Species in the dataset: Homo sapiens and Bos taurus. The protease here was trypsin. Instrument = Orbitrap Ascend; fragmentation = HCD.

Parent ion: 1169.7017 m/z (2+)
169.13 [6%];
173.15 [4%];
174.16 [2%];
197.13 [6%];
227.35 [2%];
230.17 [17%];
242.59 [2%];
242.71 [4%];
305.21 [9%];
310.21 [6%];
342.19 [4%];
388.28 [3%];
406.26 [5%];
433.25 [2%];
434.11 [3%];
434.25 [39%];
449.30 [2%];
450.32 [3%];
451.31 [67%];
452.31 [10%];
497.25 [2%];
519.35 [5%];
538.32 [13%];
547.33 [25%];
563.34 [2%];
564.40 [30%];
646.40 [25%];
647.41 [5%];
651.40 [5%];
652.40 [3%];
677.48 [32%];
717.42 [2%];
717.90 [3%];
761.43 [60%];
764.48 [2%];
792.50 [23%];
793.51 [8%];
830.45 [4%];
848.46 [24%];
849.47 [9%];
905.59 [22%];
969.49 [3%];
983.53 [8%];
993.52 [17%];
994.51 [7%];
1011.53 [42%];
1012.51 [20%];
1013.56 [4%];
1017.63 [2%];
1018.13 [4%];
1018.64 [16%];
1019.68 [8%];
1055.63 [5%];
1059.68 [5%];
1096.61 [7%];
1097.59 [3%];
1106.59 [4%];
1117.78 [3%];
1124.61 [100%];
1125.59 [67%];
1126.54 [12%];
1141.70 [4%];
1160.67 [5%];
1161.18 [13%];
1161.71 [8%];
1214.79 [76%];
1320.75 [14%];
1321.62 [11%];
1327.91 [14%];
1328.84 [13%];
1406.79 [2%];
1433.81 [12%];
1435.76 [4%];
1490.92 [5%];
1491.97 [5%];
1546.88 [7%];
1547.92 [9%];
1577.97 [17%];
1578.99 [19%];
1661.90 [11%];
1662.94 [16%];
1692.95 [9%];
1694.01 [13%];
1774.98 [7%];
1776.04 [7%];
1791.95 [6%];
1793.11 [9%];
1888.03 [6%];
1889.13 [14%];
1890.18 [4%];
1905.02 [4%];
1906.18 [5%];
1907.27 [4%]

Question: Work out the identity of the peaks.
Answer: 451.31 y1, 564.40 y2, 677.48 y3, 792.50 y4, 905.59 y5, 1214.79 y8, 1490.92 y10, 1577.97 y11, 434.25 b1, 547.33 b2, 646.40 b3, 761.43 b4, 848.46 b5, 1011.53 b6, 1124.61 b7, 1433.81 b10, 1546.88 b11, 1661.90 b12, 1774.98 b13, 830.45 b5-H2O, 993.52 b6-H2O, 1106.59 b7-H2O, 406.26 a1, 519.35 a2, 983.53 a6, 1096.61 a7, 1160.67 parent-H2O++, 1161.18 parent-NH3++, 169.13 int. PV-CO, 197.13 int. PV, 310.21 int. LPV, 538.32 int. PVILD, 651.40 int. PVILDI, 305.21 intact tag

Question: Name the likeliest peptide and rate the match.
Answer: [TMTpro]-EIVDSYLPVILDIIK[TMTpro]
Confidence: secure

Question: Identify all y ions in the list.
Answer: y1, y2, y3, y4, y5, y8, y10 and y11.

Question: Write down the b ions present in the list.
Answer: b1, b2, b3, b4, b5, b6, b7, b10, b11, b12 and b13.

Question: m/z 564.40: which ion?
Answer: The peak at m/z 564.40 is y2: the last 2 residues (IK), charge 1+.

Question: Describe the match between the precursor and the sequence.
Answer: The theoretical value, m/z 1169.7101, yields a relative error of -7.2 ppm.